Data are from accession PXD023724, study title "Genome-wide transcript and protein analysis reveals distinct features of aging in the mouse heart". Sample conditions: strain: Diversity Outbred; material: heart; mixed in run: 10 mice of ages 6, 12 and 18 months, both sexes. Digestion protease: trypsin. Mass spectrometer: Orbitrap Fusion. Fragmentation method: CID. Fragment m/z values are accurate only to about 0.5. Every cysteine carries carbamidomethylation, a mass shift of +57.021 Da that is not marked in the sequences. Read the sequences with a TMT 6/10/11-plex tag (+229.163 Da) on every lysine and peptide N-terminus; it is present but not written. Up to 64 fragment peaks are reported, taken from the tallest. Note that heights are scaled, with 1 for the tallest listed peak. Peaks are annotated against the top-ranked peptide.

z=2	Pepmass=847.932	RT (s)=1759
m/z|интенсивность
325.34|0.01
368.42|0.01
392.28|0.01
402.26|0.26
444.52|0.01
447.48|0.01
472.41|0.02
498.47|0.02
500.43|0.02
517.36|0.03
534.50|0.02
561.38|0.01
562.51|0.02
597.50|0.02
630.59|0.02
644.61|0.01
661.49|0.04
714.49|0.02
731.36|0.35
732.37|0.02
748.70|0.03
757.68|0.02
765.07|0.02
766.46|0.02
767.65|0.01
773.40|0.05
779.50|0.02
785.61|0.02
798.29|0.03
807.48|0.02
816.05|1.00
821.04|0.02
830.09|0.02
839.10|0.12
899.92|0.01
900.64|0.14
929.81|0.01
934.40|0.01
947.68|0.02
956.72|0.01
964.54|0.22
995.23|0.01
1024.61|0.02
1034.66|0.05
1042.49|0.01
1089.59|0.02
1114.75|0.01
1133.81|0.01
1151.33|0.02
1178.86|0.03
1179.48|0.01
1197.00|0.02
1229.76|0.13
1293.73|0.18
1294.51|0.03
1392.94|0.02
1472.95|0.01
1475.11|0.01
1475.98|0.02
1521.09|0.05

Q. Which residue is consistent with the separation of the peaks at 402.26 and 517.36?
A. The gap is 115.10, which matches aspartate (D), residue mass 115.03.

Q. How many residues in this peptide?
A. The peptide has 13 residues.

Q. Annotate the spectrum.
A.
- y3, 402.26
- y4, 517.36
- y6, 731.36
- y9, 1034.66
- b4, 661.49
- b5, 748.70
- b7, 964.54
- b9, 1178.86
- b10, 1293.73
- b11, 1392.94
- b12, 1521.09
- prec-H2O(2+), 839.10
- y6 iso1, 732.37

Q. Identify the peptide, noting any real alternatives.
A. GM[+15.9949]QVSTDTLDVQR
Match confidence: confident, 99%